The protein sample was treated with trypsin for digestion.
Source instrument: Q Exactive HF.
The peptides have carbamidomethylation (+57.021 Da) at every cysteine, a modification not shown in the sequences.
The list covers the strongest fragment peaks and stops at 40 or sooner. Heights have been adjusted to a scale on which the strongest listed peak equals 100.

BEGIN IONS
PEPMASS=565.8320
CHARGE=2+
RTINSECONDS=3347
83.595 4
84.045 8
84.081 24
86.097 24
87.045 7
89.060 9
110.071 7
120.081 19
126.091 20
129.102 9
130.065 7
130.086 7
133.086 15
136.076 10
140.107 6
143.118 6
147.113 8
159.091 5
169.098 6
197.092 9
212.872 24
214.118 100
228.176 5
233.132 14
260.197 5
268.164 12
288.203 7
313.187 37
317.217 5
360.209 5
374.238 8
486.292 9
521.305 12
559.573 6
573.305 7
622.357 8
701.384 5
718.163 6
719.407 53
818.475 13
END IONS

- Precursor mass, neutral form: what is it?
  It is 1129.649 Da, since (m/z − 1.00728) × 2 gives that value.

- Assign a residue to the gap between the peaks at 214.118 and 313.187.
  The residue matching the gap of 99.069 is valine (V), residue mass 99.068.

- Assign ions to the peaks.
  {"147.113": "y(1) +K", "317.217": "y(2) +K(ac)", "374.238": "y(3) +G", "521.305": "y(4) +F", "622.357": "y(5) +T", "719.407": "y(6) +P", "360.209": "y(6)²⁺", "818.475": "y(7) +V", "214.118": "b(2) +VN", "313.187": "b(3) +V", "129.102": "y(1)-H2O", "130.086": "y(1)-NH3", "197.092": "b(2)-NH3", "573.305": "internal PTFGK(ac)", "84.081": "Imm-K-NH3", "120.081": "Imm-F", "126.091": "Imm-K(ac)-NH3", "143.118": "Imm-K(ac)"}

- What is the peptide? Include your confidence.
  VNVVPTFGK(ac)K
Certainty: firm, 99%